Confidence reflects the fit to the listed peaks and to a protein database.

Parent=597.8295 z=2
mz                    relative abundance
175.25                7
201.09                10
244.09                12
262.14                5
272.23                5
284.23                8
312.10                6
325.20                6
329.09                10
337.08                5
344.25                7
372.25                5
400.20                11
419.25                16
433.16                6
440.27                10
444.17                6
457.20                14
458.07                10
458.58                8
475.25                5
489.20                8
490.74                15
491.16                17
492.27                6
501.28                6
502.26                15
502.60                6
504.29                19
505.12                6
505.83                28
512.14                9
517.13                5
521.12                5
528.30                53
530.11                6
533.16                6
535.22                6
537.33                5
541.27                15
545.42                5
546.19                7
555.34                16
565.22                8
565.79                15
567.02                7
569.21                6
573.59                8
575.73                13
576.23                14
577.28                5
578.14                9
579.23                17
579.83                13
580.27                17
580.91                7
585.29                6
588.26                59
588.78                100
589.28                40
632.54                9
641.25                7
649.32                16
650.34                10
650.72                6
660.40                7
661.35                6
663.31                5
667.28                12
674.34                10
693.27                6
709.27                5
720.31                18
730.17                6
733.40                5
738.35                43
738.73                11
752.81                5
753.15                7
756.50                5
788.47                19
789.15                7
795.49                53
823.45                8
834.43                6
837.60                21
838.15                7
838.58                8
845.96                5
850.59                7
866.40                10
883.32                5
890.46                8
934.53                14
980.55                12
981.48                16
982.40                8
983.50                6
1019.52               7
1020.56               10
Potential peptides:
1. LTNAGPLPGAQR	confident, 99%
Modifications: none | Precursor mass error: -6.0 ppm | Share of listed intensity explained: 34% | Backbone bonds with an ion: 8 of 11 | Protein's organism: Prymnesium parvum | Measured neutral mass: 1193.644 Da | Order not fixed by the main ion series: P8-Q11
Assignments:
y1: 175.25
b3-NH3: 312.10
b3: 329.09
a4: 372.25
b4: 400.20
b5-NH3: 440.27
b5: 457.20
y10^2: 490.74
y5: 528.30
b6-NH3: 537.33
y11^2: 541.27
parent-H2O^2: 588.78
y6: 641.25
b7-H2O: 649.32
b7: 667.28
y7: 738.35
y8: 795.49
y9: 866.40
y10: 980.55
b11: 1020.56

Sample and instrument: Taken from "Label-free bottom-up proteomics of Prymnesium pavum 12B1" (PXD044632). Sample organism: Prymnesium parvum. The sample: strain: 12B1; material: lyophilized cell pellet; extract: tryptic peptides (urea/SDS lysate). Digestion of the proteins employed trypsin. These are CID spectra acquired on Orbitrap Fusion. Fragment masses are of low resolution, good to about 0.5 m/z.